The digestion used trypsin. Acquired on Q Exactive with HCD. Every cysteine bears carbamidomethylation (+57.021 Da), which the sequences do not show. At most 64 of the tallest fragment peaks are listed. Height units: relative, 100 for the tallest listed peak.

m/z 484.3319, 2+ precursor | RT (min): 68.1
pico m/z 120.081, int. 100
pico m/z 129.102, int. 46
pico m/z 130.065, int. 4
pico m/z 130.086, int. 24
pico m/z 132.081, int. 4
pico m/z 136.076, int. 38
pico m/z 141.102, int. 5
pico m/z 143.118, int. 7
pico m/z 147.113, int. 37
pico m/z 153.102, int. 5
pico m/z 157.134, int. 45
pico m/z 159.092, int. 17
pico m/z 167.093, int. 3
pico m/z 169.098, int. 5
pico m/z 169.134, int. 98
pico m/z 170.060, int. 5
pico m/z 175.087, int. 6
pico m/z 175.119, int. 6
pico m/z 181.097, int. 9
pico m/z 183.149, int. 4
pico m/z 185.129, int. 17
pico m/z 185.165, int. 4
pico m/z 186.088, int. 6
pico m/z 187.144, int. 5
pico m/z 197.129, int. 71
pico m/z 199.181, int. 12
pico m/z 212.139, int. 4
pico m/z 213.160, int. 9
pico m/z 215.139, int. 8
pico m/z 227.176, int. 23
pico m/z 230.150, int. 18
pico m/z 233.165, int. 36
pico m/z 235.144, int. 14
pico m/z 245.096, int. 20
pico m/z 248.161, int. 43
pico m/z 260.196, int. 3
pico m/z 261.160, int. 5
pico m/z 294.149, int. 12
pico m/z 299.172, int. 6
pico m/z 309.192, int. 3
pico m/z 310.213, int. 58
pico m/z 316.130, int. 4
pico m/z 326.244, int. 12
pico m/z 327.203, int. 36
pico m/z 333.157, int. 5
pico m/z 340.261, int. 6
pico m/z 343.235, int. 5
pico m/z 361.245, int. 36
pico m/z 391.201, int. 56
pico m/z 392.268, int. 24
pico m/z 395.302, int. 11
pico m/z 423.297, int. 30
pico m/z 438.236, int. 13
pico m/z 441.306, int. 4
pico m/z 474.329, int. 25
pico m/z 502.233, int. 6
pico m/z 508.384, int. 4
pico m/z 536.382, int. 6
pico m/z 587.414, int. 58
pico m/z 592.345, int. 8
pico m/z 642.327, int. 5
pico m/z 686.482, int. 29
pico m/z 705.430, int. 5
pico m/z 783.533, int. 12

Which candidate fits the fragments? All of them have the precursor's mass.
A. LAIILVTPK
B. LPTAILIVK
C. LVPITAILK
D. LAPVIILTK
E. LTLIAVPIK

D, namely LAPVIILTK.

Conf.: 99%
Peak identities: [(310.21, "internal PVI"), (587.41, "y5"), (129.10, "y1-H2O"), (157.13, "a2"), (248.16, "y2"), (147.11, "y1"), (361.25, "y3"), (423.30, "internal PVII"), (686.48, "y6"), (474.33, "y4"), (392.27, "y7²⁺"), (130.09, "y1-NH3"), (230.15, "y2-H2O"), (185.13, "b2"), (326.24, "internal VII"), (783.53, "y7"), (340.26, "internal IIL"), (536.38, "internal PVIIL"), (343.24, "y3-H2O"), (441.31, "internal IILT")]